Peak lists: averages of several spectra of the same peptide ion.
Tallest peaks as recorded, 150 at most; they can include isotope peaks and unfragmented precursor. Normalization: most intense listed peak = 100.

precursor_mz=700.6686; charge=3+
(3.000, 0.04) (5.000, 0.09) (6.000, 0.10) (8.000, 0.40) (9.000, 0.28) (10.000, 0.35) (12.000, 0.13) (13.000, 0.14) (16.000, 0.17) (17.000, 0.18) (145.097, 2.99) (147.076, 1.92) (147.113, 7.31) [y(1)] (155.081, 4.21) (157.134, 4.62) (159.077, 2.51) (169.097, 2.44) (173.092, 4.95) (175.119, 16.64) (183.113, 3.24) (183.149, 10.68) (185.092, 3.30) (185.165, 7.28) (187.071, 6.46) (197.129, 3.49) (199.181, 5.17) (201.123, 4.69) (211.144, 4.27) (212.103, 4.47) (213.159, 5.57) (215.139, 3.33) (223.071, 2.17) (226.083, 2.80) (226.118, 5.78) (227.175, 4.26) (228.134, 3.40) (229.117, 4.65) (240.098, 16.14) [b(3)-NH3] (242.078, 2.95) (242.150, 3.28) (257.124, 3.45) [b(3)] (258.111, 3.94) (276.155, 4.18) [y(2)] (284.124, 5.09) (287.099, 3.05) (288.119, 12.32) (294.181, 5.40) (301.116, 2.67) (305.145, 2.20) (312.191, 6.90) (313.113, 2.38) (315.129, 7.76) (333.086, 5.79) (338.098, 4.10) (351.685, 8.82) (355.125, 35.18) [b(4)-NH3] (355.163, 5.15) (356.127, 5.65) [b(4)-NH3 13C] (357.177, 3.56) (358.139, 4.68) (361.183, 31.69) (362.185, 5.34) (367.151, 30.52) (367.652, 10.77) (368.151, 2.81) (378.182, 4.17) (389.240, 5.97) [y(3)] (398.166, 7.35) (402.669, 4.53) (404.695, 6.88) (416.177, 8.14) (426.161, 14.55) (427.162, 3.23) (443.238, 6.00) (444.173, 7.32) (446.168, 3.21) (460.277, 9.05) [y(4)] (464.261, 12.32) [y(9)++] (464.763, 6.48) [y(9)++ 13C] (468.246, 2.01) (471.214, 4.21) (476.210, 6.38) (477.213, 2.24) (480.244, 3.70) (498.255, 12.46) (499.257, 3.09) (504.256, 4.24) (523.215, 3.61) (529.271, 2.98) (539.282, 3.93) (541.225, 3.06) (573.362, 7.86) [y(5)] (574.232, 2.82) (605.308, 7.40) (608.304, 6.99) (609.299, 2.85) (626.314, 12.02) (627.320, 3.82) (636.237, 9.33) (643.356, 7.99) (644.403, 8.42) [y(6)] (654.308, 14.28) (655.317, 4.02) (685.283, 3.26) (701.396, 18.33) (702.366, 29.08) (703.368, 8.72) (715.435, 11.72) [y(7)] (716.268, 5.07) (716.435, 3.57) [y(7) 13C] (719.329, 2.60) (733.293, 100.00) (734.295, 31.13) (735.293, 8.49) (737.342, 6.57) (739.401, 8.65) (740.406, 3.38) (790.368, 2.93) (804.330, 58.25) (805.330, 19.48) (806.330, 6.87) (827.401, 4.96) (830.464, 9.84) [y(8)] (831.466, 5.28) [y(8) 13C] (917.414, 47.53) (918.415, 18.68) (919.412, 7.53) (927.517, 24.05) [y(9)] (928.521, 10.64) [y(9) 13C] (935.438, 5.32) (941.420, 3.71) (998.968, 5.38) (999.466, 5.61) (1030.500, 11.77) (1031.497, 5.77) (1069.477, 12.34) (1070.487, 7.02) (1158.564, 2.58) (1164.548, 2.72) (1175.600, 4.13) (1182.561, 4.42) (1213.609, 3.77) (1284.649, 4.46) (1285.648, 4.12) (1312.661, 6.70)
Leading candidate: GAQN[Deamidated]GC[Carbamidomethyl]IIAGDN[Deamidated]PDAALALEK [90%]; or GAQ[Deamidated]N[Deamidated]GC[Carbamidomethyl]IIAGDNPDAALALEK [5%]
Too few site-determining ions to place the modification firmly.
Modified residues: deamidation on N4, carbamidomethylation on C6 and deamidation on N12
Matched intensity: 16%
Cleavages seen: 10 of 20
Source protein: Carbamoyl phosphate synthase small chain (carA, P0A6F1)
Position in protein: 126-146
Species: Escherichia coli
Residues whose order the peaks leave open: G1-Q3, N4-N12

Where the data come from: Source organism: Escherichia coli. Fragmentation = HCD.